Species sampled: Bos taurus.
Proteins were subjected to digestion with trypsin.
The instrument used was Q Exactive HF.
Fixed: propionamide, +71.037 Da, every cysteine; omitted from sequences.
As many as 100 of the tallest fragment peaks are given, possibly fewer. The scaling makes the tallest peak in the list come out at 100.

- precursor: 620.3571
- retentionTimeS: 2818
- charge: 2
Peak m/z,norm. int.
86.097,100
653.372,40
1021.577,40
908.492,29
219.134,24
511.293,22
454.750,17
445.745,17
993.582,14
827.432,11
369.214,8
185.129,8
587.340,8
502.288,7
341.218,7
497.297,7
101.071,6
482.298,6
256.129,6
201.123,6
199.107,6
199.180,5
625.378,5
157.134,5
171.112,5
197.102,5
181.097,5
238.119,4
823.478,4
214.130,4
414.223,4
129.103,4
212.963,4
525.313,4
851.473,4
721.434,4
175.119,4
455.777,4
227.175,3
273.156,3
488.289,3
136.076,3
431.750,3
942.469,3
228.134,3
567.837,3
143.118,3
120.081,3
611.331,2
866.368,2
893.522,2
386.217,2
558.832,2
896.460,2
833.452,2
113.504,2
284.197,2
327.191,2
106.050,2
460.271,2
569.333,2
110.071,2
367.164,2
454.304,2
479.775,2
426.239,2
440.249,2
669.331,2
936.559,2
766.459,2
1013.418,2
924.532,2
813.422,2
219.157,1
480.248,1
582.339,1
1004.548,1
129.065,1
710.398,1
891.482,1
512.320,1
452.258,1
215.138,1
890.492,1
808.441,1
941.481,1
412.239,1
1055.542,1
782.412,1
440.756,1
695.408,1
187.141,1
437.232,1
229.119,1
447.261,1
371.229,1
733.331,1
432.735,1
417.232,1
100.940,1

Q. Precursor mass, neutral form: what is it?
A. 1238.700 Da, the result of (m/z minus 1.00728) times 2.

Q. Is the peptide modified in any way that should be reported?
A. None.

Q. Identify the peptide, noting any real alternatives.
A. GRPTLQPTGLLS (prob. 0.99)

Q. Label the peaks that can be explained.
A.
Imm-L/I: 86.097
Imm-Q: 101.071
y(1): 106.050
internal GL-CO: 143.118
internal GL: 171.112
internal PT-H2O: 181.097
b(2)-NH3: 197.102
internal PT: 199.107
internal LL-CO: 199.180
y(2)-H2O: 201.123
b(2): 214.130
internal TL: 215.138
y(2): 219.134
internal LL: 227.175
internal PTG-H2O: 238.119
internal PTG: 256.129
internal GLL: 284.197
b(6)++: 327.191
internal PTGL: 369.214
y(4)-H2O: 371.229
b(8)-H2O++: 417.232
b(8)++: 426.239
internal PTLQ: 440.249
b(9)-H2O++: 445.745
b(9)++: 454.750
internal PTGLL: 482.298
b(10)-H2O++: 502.288
b(10)++: 511.293
b(5): 525.313
b(11)-H2O++: 558.832
b(11)++: 567.837
y(6)-H2O: 569.333
y(6): 587.340
a(6): 625.378
b(6): 653.372
a(8): 823.478
b(8): 851.473
b(9)-H2O: 890.492
b(9): 908.492
a(10): 993.582
b(10)-NH3: 1004.548
b(10): 1021.577